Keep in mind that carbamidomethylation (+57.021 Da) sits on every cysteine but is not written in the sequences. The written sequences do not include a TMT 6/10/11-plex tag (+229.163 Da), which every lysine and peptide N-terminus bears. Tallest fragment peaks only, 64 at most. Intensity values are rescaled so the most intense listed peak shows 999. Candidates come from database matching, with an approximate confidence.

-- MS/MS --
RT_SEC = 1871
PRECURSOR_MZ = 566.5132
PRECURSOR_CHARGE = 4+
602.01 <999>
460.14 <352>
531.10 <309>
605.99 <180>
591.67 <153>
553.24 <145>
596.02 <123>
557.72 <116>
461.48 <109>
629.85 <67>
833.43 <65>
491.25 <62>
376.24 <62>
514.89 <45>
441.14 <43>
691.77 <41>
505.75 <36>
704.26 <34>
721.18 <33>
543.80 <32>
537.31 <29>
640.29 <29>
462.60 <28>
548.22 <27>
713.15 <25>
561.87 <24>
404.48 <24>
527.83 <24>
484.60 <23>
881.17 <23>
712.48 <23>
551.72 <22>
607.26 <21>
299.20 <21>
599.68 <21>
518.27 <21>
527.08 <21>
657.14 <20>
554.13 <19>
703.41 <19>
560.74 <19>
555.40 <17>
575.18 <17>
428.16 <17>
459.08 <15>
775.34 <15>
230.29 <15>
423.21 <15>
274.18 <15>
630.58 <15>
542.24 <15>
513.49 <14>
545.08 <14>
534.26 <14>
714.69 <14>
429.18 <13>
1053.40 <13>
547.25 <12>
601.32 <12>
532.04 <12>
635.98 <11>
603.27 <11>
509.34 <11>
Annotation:
* 376.24 = y1
* 441.14 = y5^2+
* 460.14 = b2
* 461.48 = b11^3+
* 491.25 = y2
* 537.31 = b8^2+
* 553.24 = b13^3+
* 557.72 = y13-18^3+
* 591.67 = b14^3+
* 596.02 = y8^2+ or y14-18^3+
* 602.01 = y14^3+
* 605.99 = b9^2+
* 691.77 = b11^2+
* 704.26 = y4-17
* 721.18 = y4
* 881.17 = y5
Proposed peptide: DDDRTAGIHGDCDDDK
Match confidence: 99%
Monoisotopic mass: 2262.0224 Da
Matched intensity: 66%
Cleavages seen: 8 of 15
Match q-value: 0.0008

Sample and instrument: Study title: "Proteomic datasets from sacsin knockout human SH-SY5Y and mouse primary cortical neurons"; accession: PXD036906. Taxon: Mus musculus. For digestion, trypsin was used. Dissociation method: CID. The fragment scans are low resolution (about ±0.5 m/z).